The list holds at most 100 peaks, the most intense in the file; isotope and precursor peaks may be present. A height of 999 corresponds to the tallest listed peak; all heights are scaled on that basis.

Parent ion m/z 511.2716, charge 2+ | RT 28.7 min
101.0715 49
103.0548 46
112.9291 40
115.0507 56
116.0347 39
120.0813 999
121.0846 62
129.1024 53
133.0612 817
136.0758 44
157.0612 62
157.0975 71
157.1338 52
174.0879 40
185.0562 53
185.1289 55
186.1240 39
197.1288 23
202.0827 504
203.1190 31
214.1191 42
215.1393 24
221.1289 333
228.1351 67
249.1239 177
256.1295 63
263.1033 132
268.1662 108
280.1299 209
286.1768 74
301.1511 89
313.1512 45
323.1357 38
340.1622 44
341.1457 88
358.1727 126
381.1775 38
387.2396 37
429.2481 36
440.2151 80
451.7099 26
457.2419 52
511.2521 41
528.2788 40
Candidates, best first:
1. SNVGVALTFN (firm)
Molecular formula: C45H72N12O15
Calculated monoisotopic mass: 1020.5240 Da
Mass error: +4.5 ppm
Intensity explained: 90%
Bonds covered: 8 of 9
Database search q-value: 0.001
Species: Homo sapiens
Termini: one end was not made by the enzyme
Explained peaks: F immonium 120.0813, y1 133.0612, b2 202.0827, int. TF-CO 221.1289, y2 280.1299, int. TF 249.1239, y2-NH3 263.1033, b4 358.1727, int. ALT-H2O 268.1662, b3 301.1511, b4-NH3 341.1457, b5-NH3 440.2151, int. ALT 286.1768, int. VG 157.0975, int. GVA 228.1351, F immonium M+1 121.0846, y1-H2O 115.0507, int. AL 185.1289, int. VG-CO 129.1024, b2-NH3 185.0562, int. AL-CO 157.1338, b5 457.2419, b4-H2O 340.1622, int. NV 214.1191, a2 174.0879, b6 528.2788, int. NV-CO 186.1240, y1-NH3 116.0347, y3 381.1775, a5 429.2481, int. LT 215.1393, int. LT-H2O 197.1288

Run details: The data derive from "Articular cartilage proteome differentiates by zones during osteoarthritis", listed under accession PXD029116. Source species: Homo sapiens. Proteins were cut into peptides with trypsin. Source instrument: Q Exactive.